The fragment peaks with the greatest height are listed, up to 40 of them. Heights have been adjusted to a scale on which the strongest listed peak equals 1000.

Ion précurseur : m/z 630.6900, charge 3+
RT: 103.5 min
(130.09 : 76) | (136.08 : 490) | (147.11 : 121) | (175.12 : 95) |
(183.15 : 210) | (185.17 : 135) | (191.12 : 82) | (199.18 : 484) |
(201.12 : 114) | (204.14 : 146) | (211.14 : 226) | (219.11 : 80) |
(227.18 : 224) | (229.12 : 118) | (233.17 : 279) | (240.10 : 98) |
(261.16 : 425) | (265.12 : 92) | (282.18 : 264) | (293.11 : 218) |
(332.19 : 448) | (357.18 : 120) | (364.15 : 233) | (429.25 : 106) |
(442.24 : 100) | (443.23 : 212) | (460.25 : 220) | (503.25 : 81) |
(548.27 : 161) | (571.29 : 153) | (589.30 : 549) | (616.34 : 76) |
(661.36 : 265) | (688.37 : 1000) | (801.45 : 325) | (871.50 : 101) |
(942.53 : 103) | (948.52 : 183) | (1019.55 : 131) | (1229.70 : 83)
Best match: LLYEAAPLAFIVEQAGGK 0.99
Modifications: none
Precursor mass error: +9.7 ppm
Matched intensity: 88%
Bonds covered: 12 of 17
Protein match: Fructose-1,6-bisphosphatase class 1 (fbp, Q1PYS0)
Position in protein: 281-298
Species: Kuenenia stuttgartiensis
Measured neutral mass: 1889.048 Da
Order not shown by the fragments: Y3-A6, P7-L8
Ions assigned:
147.11	y1
204.14	y2
261.16	y3
332.19	y4
460.25	y5
589.30	y6
688.37	y7
801.45	y8
948.52	y9
1019.55	y10
1229.70	y12
227.18	b2
661.36	b6
871.50	b8
942.53	b9
130.09	y1-NH3
443.23	y5-NH3
571.29	y6-H2O
199.18	a2
183.15	internal-PL-CO
191.12	internal-AF-CO
201.12	internal-VE-CO
211.14	internal-PL
219.11	internal-AF
229.12	internal-VE
265.12	internal-YE-CO
282.18	internal-APL
293.11	internal-YE
357.18	internal-VEQ
364.15	internal-YEA
429.25	internal-PLAF
136.08	immonium Y

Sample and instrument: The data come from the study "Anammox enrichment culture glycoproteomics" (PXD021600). The study's record names Candidatus Kuenenia stuttgartensis and Candidatus Brocadia sapporoensis. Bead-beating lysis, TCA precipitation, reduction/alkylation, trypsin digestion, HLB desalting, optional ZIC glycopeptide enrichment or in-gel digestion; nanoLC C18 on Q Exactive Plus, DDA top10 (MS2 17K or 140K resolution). Sample conditions: material: enrichment culture biomass. Proteolytic enzyme: trypsin. For these spectra the fragmentation method was HCD.